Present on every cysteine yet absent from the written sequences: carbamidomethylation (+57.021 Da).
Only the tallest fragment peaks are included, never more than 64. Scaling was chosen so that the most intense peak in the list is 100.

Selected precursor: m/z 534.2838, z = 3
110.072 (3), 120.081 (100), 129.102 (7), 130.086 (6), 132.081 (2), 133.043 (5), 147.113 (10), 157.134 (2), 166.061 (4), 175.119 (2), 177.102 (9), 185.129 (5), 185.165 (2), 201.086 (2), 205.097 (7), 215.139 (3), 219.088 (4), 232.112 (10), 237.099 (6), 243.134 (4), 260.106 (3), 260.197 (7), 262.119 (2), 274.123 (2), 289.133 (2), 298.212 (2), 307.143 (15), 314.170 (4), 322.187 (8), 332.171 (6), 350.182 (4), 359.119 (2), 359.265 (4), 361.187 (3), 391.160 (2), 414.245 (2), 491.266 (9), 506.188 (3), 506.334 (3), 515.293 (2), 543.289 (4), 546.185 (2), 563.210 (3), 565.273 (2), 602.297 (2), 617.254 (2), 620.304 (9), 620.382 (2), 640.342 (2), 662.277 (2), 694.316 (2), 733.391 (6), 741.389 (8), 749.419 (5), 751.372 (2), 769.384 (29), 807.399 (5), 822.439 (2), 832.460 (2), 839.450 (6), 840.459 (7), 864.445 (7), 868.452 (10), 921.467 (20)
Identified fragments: y1 at 147.113 | y2 at 307.143 | y4 at 491.266 | y5 at 620.304 | y6 at 733.391 | y7 at 832.460 | b4 at 414.245 | b5 at 543.289 | b6 at 640.342 | b7 at 769.384 | b8 at 868.452 | y1-H2O at 129.102 | y1-NH3 at 130.086 | y2-H2O at 289.133 | y5-H2O at 602.297 | b7-H2O at 751.372 | a5 at 515.293 | a7 at 741.389 | a8 at 840.459 | internal LEA at 314.170 | immonium C(cam) at 133.043
Sequence: SGLREPEVLEALCK 0.99
Calculated monoisotopic mass: 1599.8290 Da | Explained intensity: 34% | Bonds covered: 9 of 13 | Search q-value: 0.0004 | Protein: LOW QUALITY PROTEIN: CLIP-associating protein (LOC118280082, A0A9R0F4G4) | Position in protein: 1237-1250 | Neutral mass: 1599.830 Da | Stretches of unproven order: S1-R4, A11-L12

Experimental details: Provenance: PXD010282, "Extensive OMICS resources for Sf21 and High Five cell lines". The study covers Spodoptera frugiperda and Trichoplusia ni. Sample details: strain: Sf21; material: cells; extract: tryptic peptides, high pH reversed-phase prefractionated; method: MaxQuant Andromeda peak list, HCD FTMS. Cleavage enzyme: trypsin. These are deconvoluted peaks, so an ion of higher charge, the precursor included, can appear at its 1+ m/z.